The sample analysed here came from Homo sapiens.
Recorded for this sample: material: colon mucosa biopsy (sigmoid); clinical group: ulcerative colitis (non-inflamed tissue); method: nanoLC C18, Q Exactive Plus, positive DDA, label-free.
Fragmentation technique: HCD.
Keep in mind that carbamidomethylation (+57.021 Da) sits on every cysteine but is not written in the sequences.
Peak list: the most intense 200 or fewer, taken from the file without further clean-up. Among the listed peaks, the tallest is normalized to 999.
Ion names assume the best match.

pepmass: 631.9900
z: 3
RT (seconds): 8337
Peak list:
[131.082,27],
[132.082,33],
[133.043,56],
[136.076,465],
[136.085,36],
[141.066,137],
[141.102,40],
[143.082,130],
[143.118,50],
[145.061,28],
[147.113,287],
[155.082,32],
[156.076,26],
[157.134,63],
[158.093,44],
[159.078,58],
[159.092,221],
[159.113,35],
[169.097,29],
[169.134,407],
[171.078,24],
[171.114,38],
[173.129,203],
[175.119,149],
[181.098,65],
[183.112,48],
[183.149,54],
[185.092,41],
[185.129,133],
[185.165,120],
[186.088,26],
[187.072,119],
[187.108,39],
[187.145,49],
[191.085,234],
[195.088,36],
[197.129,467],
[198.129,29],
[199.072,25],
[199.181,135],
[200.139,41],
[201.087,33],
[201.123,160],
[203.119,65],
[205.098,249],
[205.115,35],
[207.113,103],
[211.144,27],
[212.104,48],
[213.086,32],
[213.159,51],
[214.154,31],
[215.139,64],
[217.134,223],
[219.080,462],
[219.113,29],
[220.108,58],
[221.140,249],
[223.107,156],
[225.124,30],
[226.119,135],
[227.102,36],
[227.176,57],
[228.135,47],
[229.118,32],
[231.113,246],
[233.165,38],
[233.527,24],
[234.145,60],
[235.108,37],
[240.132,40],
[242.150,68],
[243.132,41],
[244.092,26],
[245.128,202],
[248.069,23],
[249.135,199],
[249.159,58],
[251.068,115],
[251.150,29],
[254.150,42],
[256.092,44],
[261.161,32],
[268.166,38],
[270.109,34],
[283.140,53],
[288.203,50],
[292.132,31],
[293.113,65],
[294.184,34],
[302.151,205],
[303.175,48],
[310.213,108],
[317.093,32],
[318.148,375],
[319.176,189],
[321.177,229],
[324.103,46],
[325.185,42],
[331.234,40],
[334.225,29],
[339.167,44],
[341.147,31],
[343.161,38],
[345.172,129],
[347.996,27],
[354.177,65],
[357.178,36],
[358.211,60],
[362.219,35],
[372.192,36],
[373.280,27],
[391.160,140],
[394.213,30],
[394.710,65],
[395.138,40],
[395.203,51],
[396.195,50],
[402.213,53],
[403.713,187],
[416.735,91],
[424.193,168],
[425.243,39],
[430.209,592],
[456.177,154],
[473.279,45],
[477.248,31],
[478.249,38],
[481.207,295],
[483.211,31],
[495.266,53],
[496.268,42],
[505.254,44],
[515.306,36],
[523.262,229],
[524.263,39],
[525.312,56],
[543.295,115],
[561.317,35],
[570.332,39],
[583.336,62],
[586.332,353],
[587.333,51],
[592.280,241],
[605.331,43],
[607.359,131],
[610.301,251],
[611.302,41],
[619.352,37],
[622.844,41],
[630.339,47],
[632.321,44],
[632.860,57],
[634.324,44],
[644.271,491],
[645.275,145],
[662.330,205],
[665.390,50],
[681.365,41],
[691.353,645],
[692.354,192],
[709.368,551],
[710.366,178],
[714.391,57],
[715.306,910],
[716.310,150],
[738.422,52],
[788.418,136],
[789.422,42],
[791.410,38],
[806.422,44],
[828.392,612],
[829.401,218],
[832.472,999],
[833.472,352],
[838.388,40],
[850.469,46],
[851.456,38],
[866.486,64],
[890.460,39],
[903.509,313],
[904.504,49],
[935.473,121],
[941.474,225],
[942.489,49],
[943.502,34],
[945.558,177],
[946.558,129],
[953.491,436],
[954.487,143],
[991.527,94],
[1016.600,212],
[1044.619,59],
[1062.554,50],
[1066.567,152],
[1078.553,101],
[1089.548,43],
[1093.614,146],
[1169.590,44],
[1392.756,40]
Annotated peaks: {"147.113": "y1", "234.145": "y2", "321.177": "y3", "481.207": "y4", "644.271": "y5", "715.306": "y6", "828.392": "y7", "941.474": "y8", "159.078": "b2", "424.193": "b5", "523.262": "b6", "610.301": "b7", "709.368": "b8", "806.422": "b9", "403.713": "b9(2+)", "953.491": "b10", "477.248": "b10(2+)", "1066.567": "b11", "634.324": "y11-NH3(2+)", "141.066": "b2-H2O", "212.104": "b3-H2O", "505.254": "b6-H2O", "592.280": "b7-H2O", "691.353": "b8-H2O", "394.710": "b9-H2O(2+)", "935.473": "b10-H2O", "131.082": "a2", "495.266": "a6", "681.365": "a8", "358.211": "int(PFL)", "395.138": "int(AYC)", "133.043": "imm(C(cam))", "136.076": "imm(Y)", "524.263": "b6 iso1", "611.302": "b7 iso1", "645.275": "y5 iso1", "692.354": "b8-H2O iso1", "710.366": "b8 iso1", "716.310": "y6 iso1", "829.401": "y7 iso1", "954.487": "b10 iso1"}
Peptide: SAAGHVSVPFLLAYCSSK [very strong, 99%]
PTMs: only the fixed ones
Mass error: +1.4 ppm
Bonds covered: 14 of 17
Protein match: Estradiol 17-beta-dehydrogenase 11 (HSD17B11, Q8NBQ5)
Location: 172-189
Precursor neutral mass: 1892.948 Da
Residues whose order the peaks leave open: S1-A2, A3-H5